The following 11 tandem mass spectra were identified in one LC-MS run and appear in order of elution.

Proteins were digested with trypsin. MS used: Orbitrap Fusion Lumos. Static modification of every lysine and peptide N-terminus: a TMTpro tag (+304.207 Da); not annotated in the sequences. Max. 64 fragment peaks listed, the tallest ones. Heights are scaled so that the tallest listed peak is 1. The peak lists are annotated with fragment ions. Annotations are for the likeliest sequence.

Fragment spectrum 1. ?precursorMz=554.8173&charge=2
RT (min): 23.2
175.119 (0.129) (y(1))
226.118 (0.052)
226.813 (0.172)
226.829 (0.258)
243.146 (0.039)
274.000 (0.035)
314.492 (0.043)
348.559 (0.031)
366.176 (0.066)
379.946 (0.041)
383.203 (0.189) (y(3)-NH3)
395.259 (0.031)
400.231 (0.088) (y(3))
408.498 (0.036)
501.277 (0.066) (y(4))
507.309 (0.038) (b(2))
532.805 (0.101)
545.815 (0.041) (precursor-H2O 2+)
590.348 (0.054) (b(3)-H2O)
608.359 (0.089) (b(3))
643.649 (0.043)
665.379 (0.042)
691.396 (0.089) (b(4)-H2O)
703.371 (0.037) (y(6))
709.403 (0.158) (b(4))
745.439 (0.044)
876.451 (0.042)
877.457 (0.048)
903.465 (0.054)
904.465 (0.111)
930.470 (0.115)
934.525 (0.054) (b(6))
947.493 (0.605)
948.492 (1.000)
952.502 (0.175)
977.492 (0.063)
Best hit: TTTTPQR
ID confidence: 99%
Competing matches: none found

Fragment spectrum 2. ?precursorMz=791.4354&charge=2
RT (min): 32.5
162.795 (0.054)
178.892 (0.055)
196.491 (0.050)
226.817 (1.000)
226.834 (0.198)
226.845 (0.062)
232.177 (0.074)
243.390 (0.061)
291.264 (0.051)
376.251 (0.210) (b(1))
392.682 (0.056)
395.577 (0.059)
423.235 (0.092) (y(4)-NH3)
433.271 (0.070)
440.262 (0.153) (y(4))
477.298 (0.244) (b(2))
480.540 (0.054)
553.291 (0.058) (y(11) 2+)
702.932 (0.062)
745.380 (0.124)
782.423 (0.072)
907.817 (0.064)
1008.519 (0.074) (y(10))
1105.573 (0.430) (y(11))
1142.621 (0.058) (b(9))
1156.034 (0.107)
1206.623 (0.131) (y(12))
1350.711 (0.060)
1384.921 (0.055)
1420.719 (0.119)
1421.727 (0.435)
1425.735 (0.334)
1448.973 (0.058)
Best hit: ATPPQSGAQPPAR
ID confidence: 90%
Competing matches: none found

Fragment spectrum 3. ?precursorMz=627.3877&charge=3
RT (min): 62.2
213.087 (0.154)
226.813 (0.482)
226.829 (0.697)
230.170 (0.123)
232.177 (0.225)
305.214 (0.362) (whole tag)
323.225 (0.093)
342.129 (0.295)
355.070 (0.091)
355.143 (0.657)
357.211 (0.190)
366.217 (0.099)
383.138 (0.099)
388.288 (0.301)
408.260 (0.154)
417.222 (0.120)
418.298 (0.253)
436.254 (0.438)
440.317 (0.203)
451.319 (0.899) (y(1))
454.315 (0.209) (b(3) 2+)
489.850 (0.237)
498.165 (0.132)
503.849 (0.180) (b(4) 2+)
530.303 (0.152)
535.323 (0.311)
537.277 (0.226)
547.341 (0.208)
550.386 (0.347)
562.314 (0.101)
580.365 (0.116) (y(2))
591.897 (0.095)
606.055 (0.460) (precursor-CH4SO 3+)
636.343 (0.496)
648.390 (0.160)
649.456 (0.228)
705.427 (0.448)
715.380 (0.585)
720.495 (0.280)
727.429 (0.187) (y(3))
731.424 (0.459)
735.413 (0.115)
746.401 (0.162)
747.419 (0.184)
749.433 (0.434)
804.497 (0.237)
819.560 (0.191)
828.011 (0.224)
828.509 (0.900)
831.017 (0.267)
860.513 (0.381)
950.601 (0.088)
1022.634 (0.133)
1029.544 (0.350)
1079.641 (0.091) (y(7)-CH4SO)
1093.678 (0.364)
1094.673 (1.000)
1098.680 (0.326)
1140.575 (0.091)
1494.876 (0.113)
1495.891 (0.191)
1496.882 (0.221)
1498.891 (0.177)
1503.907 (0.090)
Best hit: KGIVM(ox)FEK
ID confidence: 90%
Competing matches: none found
Further peaks fit a co-eluting peptide: LETTVPDEYQGSAVGQINQR [z=4] - 417.22 = y(3) | 530.30 = y(4) | 547.34 = b(2) | 648.39 = b(3) | 715.38 = y(6) | 749.43 = b(4) | 1029.54 = y(10)

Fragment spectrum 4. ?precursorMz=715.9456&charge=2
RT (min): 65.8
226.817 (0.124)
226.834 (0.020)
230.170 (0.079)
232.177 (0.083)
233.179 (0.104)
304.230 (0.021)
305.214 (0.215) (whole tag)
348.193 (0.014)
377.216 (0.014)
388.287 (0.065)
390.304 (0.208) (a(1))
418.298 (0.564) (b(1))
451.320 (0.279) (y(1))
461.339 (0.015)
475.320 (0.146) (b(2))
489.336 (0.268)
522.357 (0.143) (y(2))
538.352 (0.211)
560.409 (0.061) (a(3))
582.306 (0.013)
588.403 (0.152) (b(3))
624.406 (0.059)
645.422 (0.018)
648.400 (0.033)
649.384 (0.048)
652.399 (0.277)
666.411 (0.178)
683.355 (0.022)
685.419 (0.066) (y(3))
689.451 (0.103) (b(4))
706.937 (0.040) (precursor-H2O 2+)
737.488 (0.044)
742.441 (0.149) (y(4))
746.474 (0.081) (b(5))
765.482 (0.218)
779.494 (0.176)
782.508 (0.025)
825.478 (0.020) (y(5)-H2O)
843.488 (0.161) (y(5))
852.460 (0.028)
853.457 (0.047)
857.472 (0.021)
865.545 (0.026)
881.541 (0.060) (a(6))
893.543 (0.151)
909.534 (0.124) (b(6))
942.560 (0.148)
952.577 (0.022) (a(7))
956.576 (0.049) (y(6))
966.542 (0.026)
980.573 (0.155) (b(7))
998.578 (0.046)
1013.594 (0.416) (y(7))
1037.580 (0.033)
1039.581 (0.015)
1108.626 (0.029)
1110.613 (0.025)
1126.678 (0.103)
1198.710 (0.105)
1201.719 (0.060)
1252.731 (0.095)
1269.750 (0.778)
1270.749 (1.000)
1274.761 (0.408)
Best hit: LGLTGYAK
ID confidence: 99%
Competing matches: none found

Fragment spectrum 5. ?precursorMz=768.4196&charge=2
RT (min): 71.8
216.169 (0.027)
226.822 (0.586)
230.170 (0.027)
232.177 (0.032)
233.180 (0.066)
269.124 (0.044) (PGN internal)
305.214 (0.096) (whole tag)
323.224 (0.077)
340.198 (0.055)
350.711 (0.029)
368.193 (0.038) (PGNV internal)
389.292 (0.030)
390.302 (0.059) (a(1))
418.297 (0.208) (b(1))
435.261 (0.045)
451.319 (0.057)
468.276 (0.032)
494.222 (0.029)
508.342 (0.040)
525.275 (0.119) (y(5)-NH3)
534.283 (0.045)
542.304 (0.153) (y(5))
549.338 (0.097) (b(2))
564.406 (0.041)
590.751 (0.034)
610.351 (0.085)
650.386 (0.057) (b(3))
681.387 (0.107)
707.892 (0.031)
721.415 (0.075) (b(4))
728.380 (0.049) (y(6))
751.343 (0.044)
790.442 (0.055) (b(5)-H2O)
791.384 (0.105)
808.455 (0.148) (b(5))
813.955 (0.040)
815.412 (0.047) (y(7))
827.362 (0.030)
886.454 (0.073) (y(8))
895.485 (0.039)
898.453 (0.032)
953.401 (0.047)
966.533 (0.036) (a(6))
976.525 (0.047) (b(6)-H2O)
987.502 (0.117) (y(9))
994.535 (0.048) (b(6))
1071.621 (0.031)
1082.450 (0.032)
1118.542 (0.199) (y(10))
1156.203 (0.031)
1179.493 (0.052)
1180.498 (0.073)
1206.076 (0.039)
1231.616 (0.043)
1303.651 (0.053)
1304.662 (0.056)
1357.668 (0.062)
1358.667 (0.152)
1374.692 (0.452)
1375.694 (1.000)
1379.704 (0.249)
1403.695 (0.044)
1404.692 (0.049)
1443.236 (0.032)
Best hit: LMTASWPGNVR
ID confidence: 99%
Competing matches: none found
Further peaks fit a co-eluting peptide: YAAAVDLDPESDSYYYR [z=3] - 610.35 = b(3) | 681.39 = b(4) | 751.34 = y(5) | 895.49 = b(6) | 953.40 = y(7) | 1179.49 = y(9)

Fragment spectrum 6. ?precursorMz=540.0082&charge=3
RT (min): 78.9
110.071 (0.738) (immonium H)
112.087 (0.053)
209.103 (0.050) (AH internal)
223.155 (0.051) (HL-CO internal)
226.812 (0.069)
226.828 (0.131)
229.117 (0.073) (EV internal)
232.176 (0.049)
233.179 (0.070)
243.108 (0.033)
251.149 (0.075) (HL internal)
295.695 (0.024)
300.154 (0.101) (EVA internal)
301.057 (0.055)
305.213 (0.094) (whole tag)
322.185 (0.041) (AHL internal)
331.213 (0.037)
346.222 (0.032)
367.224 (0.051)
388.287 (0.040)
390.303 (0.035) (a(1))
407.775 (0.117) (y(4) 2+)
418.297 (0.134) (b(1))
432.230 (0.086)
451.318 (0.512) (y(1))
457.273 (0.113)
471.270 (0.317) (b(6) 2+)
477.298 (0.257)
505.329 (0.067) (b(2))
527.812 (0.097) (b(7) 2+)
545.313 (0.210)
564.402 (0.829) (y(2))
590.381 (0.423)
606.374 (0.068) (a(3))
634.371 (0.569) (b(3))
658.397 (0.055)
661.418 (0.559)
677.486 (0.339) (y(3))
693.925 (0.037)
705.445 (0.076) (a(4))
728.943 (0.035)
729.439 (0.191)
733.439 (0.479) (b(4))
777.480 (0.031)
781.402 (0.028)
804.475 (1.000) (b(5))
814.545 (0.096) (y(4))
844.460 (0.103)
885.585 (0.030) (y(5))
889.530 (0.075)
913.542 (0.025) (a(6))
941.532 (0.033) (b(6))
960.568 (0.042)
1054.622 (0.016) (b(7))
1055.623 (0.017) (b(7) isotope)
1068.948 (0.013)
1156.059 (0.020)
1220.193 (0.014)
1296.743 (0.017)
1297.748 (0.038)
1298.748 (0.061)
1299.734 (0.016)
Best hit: LSEVAHLLK
ID confidence: 99%
Competing matches: none found

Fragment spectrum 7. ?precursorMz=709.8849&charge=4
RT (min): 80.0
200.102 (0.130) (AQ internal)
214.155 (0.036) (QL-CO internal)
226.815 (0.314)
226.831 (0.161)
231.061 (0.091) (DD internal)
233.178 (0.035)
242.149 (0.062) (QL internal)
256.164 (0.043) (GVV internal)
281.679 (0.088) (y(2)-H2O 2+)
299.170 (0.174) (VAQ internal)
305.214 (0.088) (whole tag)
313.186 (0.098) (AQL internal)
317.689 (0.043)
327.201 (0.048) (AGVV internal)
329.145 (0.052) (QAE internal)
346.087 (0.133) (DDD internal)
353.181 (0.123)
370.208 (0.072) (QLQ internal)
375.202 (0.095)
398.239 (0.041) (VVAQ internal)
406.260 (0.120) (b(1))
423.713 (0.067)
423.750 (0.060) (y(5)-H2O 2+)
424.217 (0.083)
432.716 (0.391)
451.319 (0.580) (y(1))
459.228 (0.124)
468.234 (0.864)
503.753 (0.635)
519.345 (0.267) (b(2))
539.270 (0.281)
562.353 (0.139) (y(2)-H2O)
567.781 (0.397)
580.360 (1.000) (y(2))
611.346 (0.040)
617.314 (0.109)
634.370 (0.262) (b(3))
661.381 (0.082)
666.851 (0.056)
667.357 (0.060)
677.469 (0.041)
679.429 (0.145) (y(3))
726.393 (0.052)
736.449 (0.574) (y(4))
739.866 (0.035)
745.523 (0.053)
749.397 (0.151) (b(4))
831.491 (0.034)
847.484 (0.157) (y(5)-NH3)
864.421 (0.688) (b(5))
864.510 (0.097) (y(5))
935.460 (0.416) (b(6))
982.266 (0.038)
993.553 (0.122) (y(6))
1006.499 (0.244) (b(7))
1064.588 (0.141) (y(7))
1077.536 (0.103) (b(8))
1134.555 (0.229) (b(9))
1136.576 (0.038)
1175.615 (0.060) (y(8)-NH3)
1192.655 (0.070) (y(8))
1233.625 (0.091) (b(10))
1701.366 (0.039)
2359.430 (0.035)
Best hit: TLDDDAAAGVVAQLQAEQGVEK
ID confidence: 99%
Competing matches: none found

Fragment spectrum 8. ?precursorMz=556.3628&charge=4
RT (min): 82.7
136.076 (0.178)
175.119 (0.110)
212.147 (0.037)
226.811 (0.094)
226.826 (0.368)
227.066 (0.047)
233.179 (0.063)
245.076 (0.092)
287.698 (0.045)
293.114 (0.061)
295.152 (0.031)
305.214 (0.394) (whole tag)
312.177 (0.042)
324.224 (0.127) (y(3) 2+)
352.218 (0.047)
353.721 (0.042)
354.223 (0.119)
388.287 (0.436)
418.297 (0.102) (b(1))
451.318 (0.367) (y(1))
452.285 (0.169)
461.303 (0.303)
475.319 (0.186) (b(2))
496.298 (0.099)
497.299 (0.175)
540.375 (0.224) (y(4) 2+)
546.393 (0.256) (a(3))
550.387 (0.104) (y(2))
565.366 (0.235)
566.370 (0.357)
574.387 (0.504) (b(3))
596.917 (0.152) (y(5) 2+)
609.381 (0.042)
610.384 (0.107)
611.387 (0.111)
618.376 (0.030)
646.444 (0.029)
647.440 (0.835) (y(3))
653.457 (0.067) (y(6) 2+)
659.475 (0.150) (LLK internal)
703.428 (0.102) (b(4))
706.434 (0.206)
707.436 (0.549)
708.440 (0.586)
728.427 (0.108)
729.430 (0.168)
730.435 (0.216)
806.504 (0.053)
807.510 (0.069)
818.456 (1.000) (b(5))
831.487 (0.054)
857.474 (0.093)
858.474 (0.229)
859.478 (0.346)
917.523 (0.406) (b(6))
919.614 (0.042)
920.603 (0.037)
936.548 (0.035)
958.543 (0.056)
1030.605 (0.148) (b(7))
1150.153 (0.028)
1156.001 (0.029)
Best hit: LGVEDVLLKPVK
ID confidence: 99%
Competing matches: none found

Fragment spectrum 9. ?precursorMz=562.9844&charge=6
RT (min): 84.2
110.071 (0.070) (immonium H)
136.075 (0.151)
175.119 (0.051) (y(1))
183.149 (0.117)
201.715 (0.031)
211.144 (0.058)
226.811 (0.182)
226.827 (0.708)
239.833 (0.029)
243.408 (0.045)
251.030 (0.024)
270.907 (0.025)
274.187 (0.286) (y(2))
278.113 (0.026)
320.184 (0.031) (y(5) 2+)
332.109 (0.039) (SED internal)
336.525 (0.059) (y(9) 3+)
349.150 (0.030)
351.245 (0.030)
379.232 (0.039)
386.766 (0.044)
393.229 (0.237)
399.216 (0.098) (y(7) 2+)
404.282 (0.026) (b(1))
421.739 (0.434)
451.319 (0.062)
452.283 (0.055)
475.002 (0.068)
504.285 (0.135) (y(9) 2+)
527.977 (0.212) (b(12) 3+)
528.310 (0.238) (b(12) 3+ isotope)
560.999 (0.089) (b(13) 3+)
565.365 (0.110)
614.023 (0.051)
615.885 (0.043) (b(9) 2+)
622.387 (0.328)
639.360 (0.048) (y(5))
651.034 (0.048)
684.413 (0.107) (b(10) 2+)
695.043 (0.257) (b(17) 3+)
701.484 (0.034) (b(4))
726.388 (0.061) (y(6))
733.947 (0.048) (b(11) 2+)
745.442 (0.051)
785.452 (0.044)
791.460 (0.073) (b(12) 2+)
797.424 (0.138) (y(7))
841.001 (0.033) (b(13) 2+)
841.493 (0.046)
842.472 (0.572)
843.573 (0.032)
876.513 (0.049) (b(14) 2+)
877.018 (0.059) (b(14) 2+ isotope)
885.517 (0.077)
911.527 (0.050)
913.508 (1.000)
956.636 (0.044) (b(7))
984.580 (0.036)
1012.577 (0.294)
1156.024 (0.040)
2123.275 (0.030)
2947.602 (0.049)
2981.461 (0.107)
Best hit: VLALAALHHHVDVASEDALVPLASHLDVR
ID confidence: 99%
Competing matches: none found

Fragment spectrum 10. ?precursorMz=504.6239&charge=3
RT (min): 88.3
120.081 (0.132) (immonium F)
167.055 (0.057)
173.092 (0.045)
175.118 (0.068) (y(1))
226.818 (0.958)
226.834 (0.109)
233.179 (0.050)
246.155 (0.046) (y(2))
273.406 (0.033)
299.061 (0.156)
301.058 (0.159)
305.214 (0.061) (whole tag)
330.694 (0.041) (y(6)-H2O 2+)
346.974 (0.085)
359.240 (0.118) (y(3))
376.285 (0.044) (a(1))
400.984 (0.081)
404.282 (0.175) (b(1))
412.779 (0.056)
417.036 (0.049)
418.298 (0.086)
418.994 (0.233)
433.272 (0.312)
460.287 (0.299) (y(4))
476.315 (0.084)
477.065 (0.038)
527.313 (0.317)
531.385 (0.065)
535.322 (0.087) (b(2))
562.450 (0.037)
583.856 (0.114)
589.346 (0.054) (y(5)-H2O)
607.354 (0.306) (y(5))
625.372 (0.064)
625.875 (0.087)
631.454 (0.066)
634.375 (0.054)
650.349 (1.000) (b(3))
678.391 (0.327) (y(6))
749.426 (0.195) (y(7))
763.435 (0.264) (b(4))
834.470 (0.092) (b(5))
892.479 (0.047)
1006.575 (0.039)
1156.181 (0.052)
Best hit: VMDLAAFTLAR
ID confidence: 99%
Competing matches: none found

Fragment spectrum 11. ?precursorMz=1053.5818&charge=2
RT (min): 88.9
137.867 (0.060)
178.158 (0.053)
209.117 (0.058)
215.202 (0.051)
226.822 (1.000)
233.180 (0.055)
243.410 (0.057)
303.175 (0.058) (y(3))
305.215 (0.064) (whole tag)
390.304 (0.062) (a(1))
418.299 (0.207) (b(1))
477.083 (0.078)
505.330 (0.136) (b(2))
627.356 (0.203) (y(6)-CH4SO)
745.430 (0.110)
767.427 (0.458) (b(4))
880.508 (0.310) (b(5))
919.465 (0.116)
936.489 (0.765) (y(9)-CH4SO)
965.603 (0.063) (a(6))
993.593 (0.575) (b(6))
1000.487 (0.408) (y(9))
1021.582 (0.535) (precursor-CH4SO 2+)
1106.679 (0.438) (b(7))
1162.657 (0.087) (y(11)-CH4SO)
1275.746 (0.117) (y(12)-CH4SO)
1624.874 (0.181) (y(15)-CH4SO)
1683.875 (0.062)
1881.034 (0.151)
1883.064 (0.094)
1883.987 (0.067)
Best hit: LSFDILIPPDQIM(ox)GAR
ID confidence: 90%
Competing matches: none found